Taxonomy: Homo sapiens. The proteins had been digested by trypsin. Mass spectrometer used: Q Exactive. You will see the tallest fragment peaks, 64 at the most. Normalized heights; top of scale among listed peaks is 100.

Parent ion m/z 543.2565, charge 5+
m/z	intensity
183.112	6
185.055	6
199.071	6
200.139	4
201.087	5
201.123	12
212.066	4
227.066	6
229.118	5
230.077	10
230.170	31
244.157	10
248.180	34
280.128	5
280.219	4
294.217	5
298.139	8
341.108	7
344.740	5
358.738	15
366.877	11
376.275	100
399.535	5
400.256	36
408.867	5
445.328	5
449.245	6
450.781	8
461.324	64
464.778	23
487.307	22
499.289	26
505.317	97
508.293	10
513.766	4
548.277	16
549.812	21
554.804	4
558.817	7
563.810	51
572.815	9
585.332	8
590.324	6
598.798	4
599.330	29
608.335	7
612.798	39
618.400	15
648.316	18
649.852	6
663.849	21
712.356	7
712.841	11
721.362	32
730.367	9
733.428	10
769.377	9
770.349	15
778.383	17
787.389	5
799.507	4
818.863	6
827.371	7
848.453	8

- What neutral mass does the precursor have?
  In daltons, 2711.246, from (m/z − 1.00728) × 5.

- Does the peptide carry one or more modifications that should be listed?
  The answer is yes: a TMT 6/10/11-plex tag on the N-terminus, a TMT 6/10/11-plex tag on K1, phosphorylation on T3, phosphorylation on S5 and a TMT 6/10/11-plex tag on K16.

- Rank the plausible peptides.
  1) (tmt)-K(tmt)ET(ph)ES(ph)EAEDNLDDLEK(tmt), 99%

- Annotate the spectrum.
  y(1) at 376.275, y(2) at 505.317, b(6)-H3PO4 2+ at 612.798, b(3)-H3PO4 2+ at 400.256, intact tag at 230.170, b(4)-H3PO4 2+ at 464.778, y(2)-H2O at 487.307, b(7)-H3PO4 2+ at 648.316, b(5)-H3PO4 2+ at 548.277, b(9)-H3PO4 2+ at 770.349, y(3) at 618.400, b(2) 2+ at 358.738, int LD-CO at 201.123, b(8)-H3PO4 2+ at 712.841, y(2)-H2O 2+ at 244.157, y(4) at 733.428, int DN at 230.077, y(5) at 848.453, b(10)-H3PO4 2+ at 827.371, b(3) 2+ at 449.245, int EA at 201.087, b(1) 2+ at 294.217, int LD at 229.118, b(4) 2+ at 513.766, b(3)-H3PO4 at 799.507

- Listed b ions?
  b1, b2, b3 and b4.

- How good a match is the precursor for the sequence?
  m/z calculated: 543.2560. Resulting error: +0.9 ppm.

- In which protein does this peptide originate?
  Serine/arginine repetitive matrix protein 1 (SRRM1, Q8IYB3), residues 870 to 885.

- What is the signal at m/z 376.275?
  It is y(1) at m/z 376.275: the last residue (K), charge 1+.